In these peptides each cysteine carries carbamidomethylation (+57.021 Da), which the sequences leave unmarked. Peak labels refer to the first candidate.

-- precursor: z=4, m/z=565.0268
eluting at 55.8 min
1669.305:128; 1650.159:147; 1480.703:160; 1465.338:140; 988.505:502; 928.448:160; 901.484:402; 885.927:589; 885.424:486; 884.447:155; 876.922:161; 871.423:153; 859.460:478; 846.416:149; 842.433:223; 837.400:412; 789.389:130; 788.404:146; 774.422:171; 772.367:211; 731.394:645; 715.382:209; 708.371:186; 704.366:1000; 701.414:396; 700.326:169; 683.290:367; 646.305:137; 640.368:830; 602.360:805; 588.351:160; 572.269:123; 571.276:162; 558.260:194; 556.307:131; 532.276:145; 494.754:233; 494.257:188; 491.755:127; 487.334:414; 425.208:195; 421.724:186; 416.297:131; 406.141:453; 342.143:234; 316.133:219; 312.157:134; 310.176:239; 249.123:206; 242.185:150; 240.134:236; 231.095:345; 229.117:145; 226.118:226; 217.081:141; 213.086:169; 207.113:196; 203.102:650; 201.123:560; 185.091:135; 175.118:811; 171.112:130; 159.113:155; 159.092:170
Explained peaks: 175.118 is y1 | 416.297 is y3 | 487.334 is y4 | 602.360 is y5 | 731.394 is y6 | 859.460 is y7 | 988.505 is y8 | 494.754 is y8^2 | 885.424 is y15^2 | 231.095 is b2 | 842.433 is y7-17 | 421.724 is y7-17^2 | 876.922 is y15-17^2 | 213.086 is b2-18 | 203.102 is a2 | 683.290 is int. PPTEEE | 885.927 is y15^2+i
Top hit: TEEKPPTEEEVEQEDALKR, firm
Modifications: none
Calculated mass: 2256.0758 Da
Explained intensity: 40%
Bonds covered: 9 of 18
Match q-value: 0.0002
Protein match: CAPNN (MEDL_14116, A0A8S3QR75)
Neutral mass: 2256.078 Da
Order not fixed by the main ion series: T1-E2, E3-K4, P5-V11, L17-K18

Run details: Sample organism: Mytilus edulis. Recorded for this sample: material: digestive gland mitochondria; extract: phosphoprotein enrichment; treatment: normoxic control. Proteins were digested with trypsin. Which instrument? Q Exactive.